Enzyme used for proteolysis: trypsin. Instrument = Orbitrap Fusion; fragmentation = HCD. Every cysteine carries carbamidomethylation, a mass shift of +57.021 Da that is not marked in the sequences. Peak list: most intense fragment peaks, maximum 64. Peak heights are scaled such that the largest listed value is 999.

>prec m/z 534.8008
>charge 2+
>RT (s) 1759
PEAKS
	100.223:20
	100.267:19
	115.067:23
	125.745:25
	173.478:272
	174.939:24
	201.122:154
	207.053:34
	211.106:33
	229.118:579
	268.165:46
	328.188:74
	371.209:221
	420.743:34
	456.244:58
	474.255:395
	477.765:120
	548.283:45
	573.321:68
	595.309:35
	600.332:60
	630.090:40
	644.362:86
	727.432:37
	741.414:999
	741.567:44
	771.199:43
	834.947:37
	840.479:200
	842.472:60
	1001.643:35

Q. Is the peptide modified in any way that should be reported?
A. Modifications to report: none.

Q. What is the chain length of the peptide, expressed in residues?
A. Its length is 10 residues.

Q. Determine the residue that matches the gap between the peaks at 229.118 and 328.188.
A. The gap amounts to 99.070; the matching residue is valine (V) at residue mass 99.068.

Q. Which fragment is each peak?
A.
y4	474.255
y5	573.321
y6	644.362
y7	741.414
y7++	371.209
y8	840.479
y8++	420.743
b2	229.118
b3	328.188
y4-H2O	456.244
b2-H2O	211.106
a2	201.122
int. VPA	268.165
int. PAVPTE	595.309

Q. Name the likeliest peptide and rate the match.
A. {"VEVPAVPTEK": 0.99}

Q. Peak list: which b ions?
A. b2 and b3.

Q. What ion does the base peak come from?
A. At m/z 741.414 the ion is y7, which denotes the last 7 residues (PAVPTEK), charge 1+.

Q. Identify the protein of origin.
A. Polyadenylate-binding protein (SJAG_01222, B6K033), residues 10 to 19.

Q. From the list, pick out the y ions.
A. y4, y5, y6, y7 and y8.